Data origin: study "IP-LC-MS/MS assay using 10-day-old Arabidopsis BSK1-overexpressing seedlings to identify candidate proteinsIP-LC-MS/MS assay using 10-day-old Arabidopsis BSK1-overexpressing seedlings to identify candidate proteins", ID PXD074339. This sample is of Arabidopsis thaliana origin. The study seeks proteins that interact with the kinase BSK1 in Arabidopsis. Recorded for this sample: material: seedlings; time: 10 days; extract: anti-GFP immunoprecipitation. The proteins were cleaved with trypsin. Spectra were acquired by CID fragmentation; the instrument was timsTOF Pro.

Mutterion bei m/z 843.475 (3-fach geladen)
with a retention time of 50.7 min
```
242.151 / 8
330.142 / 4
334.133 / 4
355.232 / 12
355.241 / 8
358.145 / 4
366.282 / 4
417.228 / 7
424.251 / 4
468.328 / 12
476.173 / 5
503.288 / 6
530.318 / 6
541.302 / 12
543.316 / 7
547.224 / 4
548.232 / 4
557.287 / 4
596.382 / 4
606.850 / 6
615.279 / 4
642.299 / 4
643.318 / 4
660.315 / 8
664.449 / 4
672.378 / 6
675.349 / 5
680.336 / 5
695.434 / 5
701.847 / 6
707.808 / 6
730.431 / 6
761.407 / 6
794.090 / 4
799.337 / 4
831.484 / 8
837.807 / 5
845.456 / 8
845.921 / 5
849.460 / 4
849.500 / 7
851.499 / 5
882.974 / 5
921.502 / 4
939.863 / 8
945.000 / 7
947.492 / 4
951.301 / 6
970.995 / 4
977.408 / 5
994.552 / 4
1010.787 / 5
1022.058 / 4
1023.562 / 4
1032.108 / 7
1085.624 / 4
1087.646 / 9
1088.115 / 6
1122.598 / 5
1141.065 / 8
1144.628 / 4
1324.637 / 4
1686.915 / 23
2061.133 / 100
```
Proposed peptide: (+57.02)-ALLLPVTKDPSTLQYTTVINQR - 40%
Neutral mass: 2527.403 Da
Fragment assignments: b2 at 242.151, b3 at 355.232, y3 at 417.228, b4 at 468.328, y4 at 530.318, PVTKD internal at 541.302, b6 at 664.449, y6 at 730.431, y7 at 831.484, precursor-NH3^3+ at 837.807, b15^2+ at 849.500, y8 at 994.552, y18-H2O^2+ at 1022.058, b10-H2O at 1087.646, y9 at 1122.598, y18 at 2061.133